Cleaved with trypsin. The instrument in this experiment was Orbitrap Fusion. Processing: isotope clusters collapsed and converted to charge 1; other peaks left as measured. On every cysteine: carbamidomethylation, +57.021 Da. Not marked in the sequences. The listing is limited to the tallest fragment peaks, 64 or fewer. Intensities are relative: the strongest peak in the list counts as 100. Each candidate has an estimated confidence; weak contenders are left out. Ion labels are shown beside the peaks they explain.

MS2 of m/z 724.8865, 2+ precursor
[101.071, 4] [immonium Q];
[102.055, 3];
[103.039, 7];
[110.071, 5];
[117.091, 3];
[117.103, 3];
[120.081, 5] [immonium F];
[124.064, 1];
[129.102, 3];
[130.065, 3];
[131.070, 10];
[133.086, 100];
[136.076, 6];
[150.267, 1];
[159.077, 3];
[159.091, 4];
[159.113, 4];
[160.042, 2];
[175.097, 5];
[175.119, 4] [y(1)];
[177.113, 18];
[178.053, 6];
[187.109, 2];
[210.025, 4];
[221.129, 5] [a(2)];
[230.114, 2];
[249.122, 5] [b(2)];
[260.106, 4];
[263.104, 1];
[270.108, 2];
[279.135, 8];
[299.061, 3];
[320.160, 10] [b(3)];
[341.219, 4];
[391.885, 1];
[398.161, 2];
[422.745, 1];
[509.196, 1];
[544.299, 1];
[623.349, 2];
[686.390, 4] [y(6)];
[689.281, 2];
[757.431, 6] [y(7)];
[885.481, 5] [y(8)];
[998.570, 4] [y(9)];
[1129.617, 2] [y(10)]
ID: TFAMLQAAQAQLR
Estimated confidence: near certain, 99%
Modified residues: none; Formula: C63H105N19O18S; Monoisotopic mass: 1447.7606 Da; Mass error: -1.5 ppm; Bonds covered: 7 of 12; Measured neutral mass: 1447.758 Da; Residues whose order the peaks leave open: T1-F2, A8-L12